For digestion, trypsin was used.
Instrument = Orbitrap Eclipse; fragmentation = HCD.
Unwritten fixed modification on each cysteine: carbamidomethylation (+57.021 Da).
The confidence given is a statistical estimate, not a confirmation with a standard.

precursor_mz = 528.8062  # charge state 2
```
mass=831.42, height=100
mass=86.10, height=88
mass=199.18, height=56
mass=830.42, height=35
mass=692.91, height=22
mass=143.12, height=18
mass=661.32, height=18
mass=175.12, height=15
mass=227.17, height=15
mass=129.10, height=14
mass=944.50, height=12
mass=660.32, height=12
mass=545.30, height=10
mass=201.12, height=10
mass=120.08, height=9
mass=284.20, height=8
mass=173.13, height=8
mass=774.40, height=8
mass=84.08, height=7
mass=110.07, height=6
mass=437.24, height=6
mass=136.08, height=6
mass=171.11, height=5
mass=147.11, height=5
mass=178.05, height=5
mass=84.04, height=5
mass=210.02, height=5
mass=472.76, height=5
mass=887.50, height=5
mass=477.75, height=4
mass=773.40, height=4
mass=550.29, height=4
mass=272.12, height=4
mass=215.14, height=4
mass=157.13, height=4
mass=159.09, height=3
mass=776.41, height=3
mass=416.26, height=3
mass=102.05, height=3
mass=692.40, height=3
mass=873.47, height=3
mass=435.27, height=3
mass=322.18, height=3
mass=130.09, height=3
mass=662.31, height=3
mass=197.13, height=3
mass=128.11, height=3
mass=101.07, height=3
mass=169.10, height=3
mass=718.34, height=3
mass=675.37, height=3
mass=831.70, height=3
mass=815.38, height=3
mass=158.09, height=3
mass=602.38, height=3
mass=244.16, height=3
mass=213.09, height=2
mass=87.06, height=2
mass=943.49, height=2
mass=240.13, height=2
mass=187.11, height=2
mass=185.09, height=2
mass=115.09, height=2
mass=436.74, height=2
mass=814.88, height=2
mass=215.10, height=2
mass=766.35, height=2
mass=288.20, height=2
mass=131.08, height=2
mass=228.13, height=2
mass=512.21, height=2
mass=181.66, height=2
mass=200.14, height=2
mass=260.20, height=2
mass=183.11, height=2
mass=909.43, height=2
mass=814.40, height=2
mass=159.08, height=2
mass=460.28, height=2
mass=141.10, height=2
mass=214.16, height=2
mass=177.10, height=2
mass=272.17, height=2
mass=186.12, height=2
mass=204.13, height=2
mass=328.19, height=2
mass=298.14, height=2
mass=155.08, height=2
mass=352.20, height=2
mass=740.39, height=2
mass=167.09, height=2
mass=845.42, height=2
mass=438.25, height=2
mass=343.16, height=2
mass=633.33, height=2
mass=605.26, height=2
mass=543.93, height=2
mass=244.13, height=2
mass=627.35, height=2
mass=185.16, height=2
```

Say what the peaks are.
175.12 is y1; 288.20 is y2; 416.26 is y3; 545.30 is y4; 660.32 is y5; 773.40 is y6; 830.42 is y7; 227.17 is b2; 284.20 is b3; 158.09 is y1-17; 199.18 is a2; 84.04 is imm E-18; 86.10 is imm L/I; 101.07 is imm Q; 102.05 is imm E

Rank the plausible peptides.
{"LLGLDEQLR": 0.99}